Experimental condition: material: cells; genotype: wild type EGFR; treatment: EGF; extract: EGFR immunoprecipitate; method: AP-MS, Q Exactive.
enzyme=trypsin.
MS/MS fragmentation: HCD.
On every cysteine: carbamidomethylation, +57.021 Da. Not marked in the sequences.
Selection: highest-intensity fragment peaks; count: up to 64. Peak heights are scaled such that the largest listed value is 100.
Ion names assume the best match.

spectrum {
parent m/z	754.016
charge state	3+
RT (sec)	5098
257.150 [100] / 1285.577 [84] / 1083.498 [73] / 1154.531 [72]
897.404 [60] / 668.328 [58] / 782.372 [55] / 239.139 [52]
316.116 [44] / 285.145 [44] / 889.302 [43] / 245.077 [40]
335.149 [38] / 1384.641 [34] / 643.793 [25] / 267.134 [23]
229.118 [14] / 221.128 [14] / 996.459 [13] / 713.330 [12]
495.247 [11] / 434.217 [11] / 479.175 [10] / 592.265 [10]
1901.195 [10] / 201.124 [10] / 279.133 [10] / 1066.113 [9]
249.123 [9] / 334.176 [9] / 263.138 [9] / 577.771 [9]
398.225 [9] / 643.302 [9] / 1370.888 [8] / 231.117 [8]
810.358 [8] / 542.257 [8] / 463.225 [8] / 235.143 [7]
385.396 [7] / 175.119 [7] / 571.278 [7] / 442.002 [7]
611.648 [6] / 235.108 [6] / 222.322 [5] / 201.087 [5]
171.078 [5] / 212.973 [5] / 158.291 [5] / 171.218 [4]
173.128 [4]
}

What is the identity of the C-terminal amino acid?
R, arginine.

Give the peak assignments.
y(1) 175.119, y(2) 335.149, y(3) 434.217, y(4) 571.278, y(5) 668.328, y(6) 782.372, y(7) 897.404, y(8) 996.459, y(9) 1083.498, y(9)++ 542.257, y(10) 1154.531, y(10)++ 577.771, y(11) 1285.577, y(11)++ 643.302, y(12) 1384.641, b(2) 285.145, b(3) 398.225, b(6) 713.330, b(2)-H2O 267.134, b(4)-H2O 495.247, a(2) 257.150, internal EA 201.087, internal LD-CO 201.124, internal LD 229.118, internal VM 231.117, internal AY 235.108, internal YV-CO 235.143, internal DE 245.077, internal YV 263.138, internal DEA 316.116, internal AYV 334.176, internal DEAY 479.175

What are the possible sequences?
* [+42.0106]-EILDEAYVMASVDNPHVCR, 99%

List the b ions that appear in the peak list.
b2, b3 and b6.

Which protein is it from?
Epidermal growth factor receptor (EGFR, P00533), residues 758 to 776.

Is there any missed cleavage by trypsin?
No missed sites.

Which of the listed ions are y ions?
y1, y2, y3, y4, y5, y6, y7, y8, y9, y10, y11 and y12.